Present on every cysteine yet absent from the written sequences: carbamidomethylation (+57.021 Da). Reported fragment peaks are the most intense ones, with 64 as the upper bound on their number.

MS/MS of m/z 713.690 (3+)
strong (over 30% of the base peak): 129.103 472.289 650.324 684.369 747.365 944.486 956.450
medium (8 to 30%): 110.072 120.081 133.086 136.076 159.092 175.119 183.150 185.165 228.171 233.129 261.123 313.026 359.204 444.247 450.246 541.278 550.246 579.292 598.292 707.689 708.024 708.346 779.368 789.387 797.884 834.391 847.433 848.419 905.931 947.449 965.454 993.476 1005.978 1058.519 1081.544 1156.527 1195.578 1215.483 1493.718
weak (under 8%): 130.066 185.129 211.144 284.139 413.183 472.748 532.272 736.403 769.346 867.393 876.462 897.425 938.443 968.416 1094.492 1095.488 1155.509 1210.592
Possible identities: {"KVTN[+0.9840]TTPWEHPYPDLPSR": 0.99}
Modifications: deamidation on N4
Elemental formula: C97H143N25O30
Monoisotopic mass: 2138.0433 Da
Explained intensity: 63%
Cleavages seen: 14 of 17
Measured neutral mass: 2138.048 Da
Residues whose order the peaks leave open: P7-W8, P13-D14, P16-S17
Matched peaks:
| m/z | ion |
|---|---|
| 110.072 | imm(H) |
| 136.076 | imm(Y) |
| 159.092 | imm(W) |
| 175.119 | y1 |
| 211.144 | b2-NH3 |
| 228.171 | b2 |
| 233.129 | internal-PY-CO |
| 261.123 | internal-PY |
| 284.139 | internal-PW |
| 359.204 | y3 |
| 413.183 | internal-PWE |
| 444.247 | b4 |
| 472.289 | y4 |
| 472.748 | y8++ |
| 532.272 | y9-H2O++ |
| 541.278 | y9++ |
| 550.246 | internal-PWEH |
| 598.292 | b10++ |
| 684.369 | y6 |
| 707.689 | parent-H2O+++ |
| 708.024 | parent-H2O+++ 13C |
| 747.365 | y12++ |
| 797.884 | y13++ |
| 834.391 | b14++ |
| 847.433 | y7 |
| 848.419 | y14++ |
| 905.931 | y15++ |
| 944.486 | y8 |
| 947.449 | y16-H2O++ |
| 956.450 | y16++ |
| 1005.978 | y17++ |
| 1058.519 | b9 |
| 1081.544 | y9 |
| 1195.578 | b10 |
| 1210.592 | y10 |
| 1493.718 | y12 |

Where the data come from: Source species: Homo sapiens. Enzyme used for proteolysis: trypsin. Fragmentation used: HCD.